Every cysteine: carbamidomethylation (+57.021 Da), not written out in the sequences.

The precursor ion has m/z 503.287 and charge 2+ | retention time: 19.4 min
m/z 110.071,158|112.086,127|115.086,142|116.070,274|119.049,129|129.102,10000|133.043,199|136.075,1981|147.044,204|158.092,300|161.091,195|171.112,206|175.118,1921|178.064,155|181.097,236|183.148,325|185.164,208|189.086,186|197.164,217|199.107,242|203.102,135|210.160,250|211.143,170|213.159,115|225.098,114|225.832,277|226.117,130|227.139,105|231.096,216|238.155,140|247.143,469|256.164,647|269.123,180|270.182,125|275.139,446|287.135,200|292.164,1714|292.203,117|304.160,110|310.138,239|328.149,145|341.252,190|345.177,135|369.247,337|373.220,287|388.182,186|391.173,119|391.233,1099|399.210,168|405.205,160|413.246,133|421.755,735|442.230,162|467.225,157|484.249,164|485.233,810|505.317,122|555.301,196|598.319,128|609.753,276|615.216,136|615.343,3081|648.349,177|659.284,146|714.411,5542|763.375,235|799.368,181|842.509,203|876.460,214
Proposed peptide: YKVLPTER 99%
Mods: none | Calculated mass: 1004.5655 Da | Cleavages seen: 6 of 7 | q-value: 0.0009 | Protein: PHD finger protein 10 (PHF10, Q8WUB8) | Organism: Homo sapiens | Precursor neutral mass: 1004.559 Da | Order taken from the database: L4-P5
Marked peaks:
mz,ion
175.118,y1
304.160,y2
405.205,y3
615.343,y5
714.411,y6
842.509,y7
421.755,y7++
292.164,b2
391.233,b3
158.092,y1-NH3
287.135,y2-NH3
388.182,y3-NH3
484.249,y4-H2O
485.233,y4-NH3
598.319,y5-NH3
413.246,y7-NH3++
275.139,b2-NH3
373.220,b3-H2O
171.112,int. PT-CO
181.097,int. PT-H2O
183.148,int. LP-CO
185.164,int. VL-CO
199.107,int. PT
203.102,int. TE-CO
211.143,int. LP
213.159,int. VL
231.096,int. TE
310.138,int. PTE-H2O
328.149,int. PTE
341.252,int. KVL
112.086,imm(R-NH3)
136.075,imm(Y)

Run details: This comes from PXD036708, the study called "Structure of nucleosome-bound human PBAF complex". The sample was sourced from Homo sapiens. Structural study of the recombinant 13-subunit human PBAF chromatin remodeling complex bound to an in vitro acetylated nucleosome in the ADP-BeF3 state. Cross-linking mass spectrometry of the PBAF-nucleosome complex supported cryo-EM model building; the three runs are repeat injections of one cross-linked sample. Sample details: strain: Expi293F; material: purified recombinant PBAF complex bound to acetylated nucleosome; treatment: DSS cross-linking with ADP-BeF3. Proteolysis was carried out with trypsin. MS2 spectra: HCD, acquired on Q Exactive.